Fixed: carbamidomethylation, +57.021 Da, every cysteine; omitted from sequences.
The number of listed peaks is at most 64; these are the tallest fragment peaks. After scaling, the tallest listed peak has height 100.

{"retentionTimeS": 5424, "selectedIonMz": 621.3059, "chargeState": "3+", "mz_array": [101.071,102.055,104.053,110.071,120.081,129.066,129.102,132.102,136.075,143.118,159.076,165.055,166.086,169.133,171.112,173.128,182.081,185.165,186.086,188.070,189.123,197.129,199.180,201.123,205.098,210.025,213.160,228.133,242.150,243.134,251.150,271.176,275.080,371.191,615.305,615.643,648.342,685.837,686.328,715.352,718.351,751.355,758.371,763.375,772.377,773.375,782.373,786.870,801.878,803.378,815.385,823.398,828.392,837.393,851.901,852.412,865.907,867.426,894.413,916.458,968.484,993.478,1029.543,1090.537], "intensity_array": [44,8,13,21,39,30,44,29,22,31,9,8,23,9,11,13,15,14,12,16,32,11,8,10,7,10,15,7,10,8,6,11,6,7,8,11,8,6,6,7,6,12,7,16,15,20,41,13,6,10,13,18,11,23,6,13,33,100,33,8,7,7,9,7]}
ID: GAGLERMGPVMDRMATGL 0.99
Calculated mass: 1860.9008 Da | Intensity explained: 59% | Protein match: Heterogeneous nuclear ribonucleoprotein M (HNRNPM, P52272) | Position in protein: 538-555 | Species: Homo sapiens | Observed mass: 1860.896 Da
Labelled peaks:
101.071: a2
102.055: E immonium
104.053: M immonium
129.066: b2
132.102: y1
159.076: int(TG)
169.133: int(PV-CO)
171.112: y2-H2O
186.086: b3
189.123: y2
197.129: int(PV)
242.150: int(AGL)
243.134: int(LE)
371.191: int(AGLE)
615.305: p-H2O+++
615.643: p-H2O+++ iso1
648.342: y6
685.837: b13++
715.352: b7
751.355: b14++
763.375: y7
772.377: b8
773.375: y14-H2O++
782.373: y14++
786.870: b15++
828.392: b16-H2O++
837.393: b16++
865.907: b17++
867.426: y16++
894.413: y8
968.484: b10
993.478: y9
1090.537: y10

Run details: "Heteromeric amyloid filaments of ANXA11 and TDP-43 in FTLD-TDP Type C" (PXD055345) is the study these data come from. organism=Homo sapiens. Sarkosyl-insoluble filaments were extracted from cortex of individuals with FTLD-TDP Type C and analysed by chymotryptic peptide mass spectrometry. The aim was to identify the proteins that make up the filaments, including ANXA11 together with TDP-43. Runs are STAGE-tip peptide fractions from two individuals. The digesting enzyme was chymotrypsin. Instrument: Q Exactive Plus; fragmentation: HCD.